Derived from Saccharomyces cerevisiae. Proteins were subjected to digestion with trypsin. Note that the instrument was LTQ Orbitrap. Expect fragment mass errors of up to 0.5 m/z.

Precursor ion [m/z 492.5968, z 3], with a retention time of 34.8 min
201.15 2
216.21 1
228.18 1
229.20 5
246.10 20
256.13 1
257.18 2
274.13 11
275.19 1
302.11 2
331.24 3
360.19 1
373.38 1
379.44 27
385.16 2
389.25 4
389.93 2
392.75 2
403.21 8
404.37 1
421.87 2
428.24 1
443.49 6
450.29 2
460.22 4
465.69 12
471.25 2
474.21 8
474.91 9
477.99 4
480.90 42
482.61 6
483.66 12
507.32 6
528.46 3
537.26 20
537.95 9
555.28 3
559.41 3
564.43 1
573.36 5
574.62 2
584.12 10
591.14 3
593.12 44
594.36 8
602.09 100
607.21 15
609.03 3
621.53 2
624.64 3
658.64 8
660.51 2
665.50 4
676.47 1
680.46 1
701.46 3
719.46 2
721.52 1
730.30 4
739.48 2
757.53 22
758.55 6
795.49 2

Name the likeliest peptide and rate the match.
C(cam)LETSKPTVEALK
How sure: 99%

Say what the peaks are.
246.10: a2+, 274.13: b2+, 331.24: y3+, 379.44: y7++, 385.16: b3-H2O+, 403.21: b3+, 404.37: b3+ isotope, 443.49: y8++, 460.22: y4+, 537.26: y10++, 559.41: y5+, 591.14: b5+, 593.12: y11-H2O++, 602.09: y11++, 609.03: b11++, 658.64: y12++, 660.51: y6+, 665.50: b12++, 757.53: y7+, 758.55: y7+ isotope

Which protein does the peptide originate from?
Uncharacterized protein YNL108C (YNL108C, P53929), residues 69 to 81.